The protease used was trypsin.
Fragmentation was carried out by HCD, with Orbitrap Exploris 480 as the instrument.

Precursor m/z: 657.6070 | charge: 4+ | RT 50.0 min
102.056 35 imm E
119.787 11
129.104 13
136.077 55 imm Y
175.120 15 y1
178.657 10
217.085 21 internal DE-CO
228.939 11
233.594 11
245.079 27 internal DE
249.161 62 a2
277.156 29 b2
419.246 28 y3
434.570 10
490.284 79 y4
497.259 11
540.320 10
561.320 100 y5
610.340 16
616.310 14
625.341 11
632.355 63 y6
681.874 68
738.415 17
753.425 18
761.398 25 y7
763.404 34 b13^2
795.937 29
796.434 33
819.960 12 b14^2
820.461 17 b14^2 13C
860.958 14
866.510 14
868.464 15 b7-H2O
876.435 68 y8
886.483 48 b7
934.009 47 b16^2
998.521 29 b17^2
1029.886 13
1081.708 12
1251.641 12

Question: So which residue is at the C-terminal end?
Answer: It is arginine (R).

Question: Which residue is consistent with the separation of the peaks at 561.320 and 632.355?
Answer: The distance between the peaks is 71.035, which fits the residue mass of alanine (A), 71.037.

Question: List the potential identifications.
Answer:
1. YLPDRQLPDKAIDLIDEAAAMIR: 99%

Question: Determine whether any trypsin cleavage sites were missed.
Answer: Number missed: 2, directly after R5 and K10.